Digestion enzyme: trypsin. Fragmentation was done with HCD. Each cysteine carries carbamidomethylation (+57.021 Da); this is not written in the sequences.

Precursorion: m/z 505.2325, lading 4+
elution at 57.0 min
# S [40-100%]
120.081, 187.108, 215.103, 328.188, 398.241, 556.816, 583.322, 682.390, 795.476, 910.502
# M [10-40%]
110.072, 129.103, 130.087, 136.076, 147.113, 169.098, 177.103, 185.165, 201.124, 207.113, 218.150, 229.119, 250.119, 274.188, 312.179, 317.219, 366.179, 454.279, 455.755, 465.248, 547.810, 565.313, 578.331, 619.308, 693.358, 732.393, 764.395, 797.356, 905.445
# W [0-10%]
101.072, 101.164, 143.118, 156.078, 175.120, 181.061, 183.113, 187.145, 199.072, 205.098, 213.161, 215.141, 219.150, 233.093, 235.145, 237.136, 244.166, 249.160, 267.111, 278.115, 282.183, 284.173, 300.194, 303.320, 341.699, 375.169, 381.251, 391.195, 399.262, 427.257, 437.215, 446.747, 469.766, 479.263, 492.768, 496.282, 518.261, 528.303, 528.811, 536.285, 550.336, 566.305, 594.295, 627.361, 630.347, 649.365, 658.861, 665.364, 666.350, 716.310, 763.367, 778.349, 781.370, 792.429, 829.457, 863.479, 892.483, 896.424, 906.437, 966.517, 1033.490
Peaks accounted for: 110.072 -> Imm-H, 120.081 -> Imm-F, 136.076 -> Imm-Y, 175.120 -> y1, 201.124 -> a2, 229.119 -> b2, 312.179 -> y2, 778.349 -> y14^2+, 797.356 -> y7, 896.424 -> y8, 1033.490 -> y9
Call: IDSFGTSNYHVGESPDHR
Estimated confidence: very likely
PTMs: none; Molecular formula: C86H124N26O31; Calculated monoisotopic mass: 2016.8926 Da; Matched intensity: 13%; Bond coverage: 7 of 17; Measured neutral mass: 2016.901 Da; Order not fixed by the main ion series: I1-D2, S3-F4, G5-Y9, G12-D16